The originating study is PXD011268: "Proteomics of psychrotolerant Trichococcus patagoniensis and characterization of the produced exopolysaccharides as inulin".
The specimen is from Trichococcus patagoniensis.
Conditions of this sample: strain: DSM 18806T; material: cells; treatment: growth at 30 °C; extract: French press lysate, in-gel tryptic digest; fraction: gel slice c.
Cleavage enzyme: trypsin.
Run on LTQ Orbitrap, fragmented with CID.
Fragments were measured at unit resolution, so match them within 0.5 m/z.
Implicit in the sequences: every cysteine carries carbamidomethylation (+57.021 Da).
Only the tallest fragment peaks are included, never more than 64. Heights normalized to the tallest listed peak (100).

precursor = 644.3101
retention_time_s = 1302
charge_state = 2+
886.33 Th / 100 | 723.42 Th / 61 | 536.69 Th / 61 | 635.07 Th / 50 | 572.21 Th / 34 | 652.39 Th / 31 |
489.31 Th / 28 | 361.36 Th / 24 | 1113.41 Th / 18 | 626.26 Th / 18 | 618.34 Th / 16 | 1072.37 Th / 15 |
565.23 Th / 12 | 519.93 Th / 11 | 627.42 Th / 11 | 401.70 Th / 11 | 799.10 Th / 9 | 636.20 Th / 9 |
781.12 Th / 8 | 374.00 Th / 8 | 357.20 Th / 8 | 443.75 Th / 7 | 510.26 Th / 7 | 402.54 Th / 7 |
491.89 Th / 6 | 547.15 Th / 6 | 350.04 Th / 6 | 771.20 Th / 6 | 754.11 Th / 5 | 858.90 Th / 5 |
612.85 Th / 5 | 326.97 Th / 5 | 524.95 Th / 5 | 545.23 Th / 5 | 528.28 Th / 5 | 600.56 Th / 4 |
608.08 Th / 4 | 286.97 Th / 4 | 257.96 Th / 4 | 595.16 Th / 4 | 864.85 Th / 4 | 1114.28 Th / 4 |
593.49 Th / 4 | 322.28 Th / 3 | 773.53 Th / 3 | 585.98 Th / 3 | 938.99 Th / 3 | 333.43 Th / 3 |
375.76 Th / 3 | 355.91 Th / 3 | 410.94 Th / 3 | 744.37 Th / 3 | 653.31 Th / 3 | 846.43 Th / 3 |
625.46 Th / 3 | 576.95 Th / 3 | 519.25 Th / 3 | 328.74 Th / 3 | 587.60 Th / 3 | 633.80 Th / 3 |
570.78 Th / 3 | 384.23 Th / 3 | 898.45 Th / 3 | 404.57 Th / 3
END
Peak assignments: 361.36: y3, 489.31: y4, 652.39: y5, 723.42: y6, 886.33: y7, 1072.37: y8, 536.69: y8²⁺, 572.21: y9²⁺, 565.23: b5, 799.10: b7, 1113.41: b10, 384.23: b4-H2O, 547.15: b5-H2O, 618.34: b6-H2O, 781.12: b7-H2O, 635.07: p-H2O²⁺, 653.31: y5+i, 1114.28: b10+i
Peptide: SGAWYAYKGER
Match confidence: 0.99
Formula: C59H82N16O17 | Monoisotopic mass: 1286.6044 Da | Error: +1.0 ppm | Explained intensity: 67% | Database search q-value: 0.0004 | Order not fixed by the main ion series: S1-G2, G9-E10